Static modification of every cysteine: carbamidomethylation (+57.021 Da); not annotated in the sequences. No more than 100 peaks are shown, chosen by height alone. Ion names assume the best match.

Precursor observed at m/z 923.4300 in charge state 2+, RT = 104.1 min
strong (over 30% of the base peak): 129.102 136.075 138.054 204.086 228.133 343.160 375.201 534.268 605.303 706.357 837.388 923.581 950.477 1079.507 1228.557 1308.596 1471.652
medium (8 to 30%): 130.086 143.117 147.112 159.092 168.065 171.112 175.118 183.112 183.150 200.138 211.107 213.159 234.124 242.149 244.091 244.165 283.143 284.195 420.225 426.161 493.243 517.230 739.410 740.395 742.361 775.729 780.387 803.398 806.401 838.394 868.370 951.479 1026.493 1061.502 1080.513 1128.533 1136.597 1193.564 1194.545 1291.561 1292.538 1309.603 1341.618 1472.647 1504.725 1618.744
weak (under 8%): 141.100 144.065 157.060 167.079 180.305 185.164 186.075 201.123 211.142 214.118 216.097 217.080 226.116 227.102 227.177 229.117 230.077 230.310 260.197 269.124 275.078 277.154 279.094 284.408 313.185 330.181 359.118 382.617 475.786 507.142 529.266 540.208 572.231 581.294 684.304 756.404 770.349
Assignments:
* 228.13 = b2+
* 706.36 = y6+
* 837.39 = y7+
* 1308.60 = y11+
* 136.08 = Imm-Y
* 950.48 = y8+
* 534.27 = y4+
* 375.20 = b3+
* 1471.65 = y12+
* 1079.51 = y9+
* 129.10 = y1-H2O+
* 605.30 = y5+
* 838.39 = y7+ 13C
* 1193.56 = y10+
* 244.09 = int. NE
* 1291.56 = y11-NH3+
* 420.23 = y3+
* 1472.65 = y12+ 13C
* 951.48 = y8+ 13C
* 147.11 = y1+
* 1309.60 = y11+ 13C
* 211.11 = b2-NH3+
* 200.14 = a2+
* 1080.51 = y9+ 13C
* 426.16 = int. FYD
* 1618.74 = y13+
* 1061.50 = y9-H2O+
* 130.09 = y1-NH3+
* 230.08 = int. DN
* 260.20 = y2+
* 540.21 = int. NFYD
* 359.12 = int. DNE
* 279.09 = int. YD
* 275.08 = int. NC
* 216.10 = int. NE-CO
Putative peptide: INFYDNELMTANCIK
Confidence in the match: very high, 99%
Other candidates: none in contention
Precursor mass error: +0.9 ppm | Bonds covered: 13 of 14 | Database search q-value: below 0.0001 | Observed mass: 1844.845 Da | Order not shown by the fragments: I1-N2

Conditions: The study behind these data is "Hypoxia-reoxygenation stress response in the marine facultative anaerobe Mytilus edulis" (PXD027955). Organism of origin: Mytilus edulis. Sample details: material: digestive gland mitochondria; extract: phosphoprotein enrichment; treatment: hypoxia-reoxygenation (10 min anoxia, 15 min reoxygenation). Cleavage enzyme: trypsin. MS/MS acquired on Q Exactive.